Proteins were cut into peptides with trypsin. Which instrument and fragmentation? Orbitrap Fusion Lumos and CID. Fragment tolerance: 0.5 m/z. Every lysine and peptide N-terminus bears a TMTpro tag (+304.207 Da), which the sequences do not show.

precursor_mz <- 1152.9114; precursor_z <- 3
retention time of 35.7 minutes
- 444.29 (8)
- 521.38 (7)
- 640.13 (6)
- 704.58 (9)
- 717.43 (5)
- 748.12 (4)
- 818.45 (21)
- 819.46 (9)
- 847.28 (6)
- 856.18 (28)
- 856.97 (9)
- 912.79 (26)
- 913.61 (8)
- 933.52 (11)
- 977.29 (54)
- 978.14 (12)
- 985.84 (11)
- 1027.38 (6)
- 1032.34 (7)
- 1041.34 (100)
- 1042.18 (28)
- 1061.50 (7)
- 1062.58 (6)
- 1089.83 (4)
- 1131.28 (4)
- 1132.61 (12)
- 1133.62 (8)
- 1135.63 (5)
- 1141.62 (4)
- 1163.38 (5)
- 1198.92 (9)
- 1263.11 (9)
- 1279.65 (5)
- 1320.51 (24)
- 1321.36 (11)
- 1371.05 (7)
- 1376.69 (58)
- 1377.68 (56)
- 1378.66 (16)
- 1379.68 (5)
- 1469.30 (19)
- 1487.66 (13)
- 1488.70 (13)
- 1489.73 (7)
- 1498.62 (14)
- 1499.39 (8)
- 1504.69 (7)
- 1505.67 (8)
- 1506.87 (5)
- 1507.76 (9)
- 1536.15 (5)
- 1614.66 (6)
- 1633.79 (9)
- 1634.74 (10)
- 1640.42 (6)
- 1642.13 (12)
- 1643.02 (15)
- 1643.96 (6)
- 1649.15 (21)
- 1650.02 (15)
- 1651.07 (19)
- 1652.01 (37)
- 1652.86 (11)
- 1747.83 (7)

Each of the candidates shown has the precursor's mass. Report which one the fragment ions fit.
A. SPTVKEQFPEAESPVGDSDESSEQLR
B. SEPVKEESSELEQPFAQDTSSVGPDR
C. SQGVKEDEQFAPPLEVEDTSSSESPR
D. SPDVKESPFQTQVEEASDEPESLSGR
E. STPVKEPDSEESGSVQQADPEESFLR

B; SEPVKEESSELEQPFAQDTSSVGPDR. Matched b and y ions: 5 for A, 27 for B, 3 for C, 7 for D and 4 for E.

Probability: 0.99
Peak annotations: b13²⁺ at 1041.34; y13 at 1376.69; y13 isotope at 1377.68; b12²⁺ at 977.29; b10²⁺ at 856.18; b11²⁺ at 912.79; b18²⁺ at 1320.51; y8 at 818.45; y14-NH3 at 1487.66; y14-NH3 isotope at 1488.70; y11 at 1132.61; b25²⁺ at 1642.13; y9 at 933.52; y15 isotope at 1634.74; b16²⁺ at 1198.92; y15 at 1633.79; b7²⁺ at 704.58; y8 isotope at 819.46; b17²⁺ at 1263.11; b22²⁺ at 1507.76; y4 at 444.29; y11 isotope at 1133.62; y10 at 1061.50; b2 at 521.38; b13-H2O²⁺ at 1032.34; y14 at 1504.69; y10 isotope at 1062.58; y12 at 1279.65; b23²⁺ at 1536.15; b15²⁺ at 1163.38; b8²⁺ at 748.12; b14²⁺ at 1089.83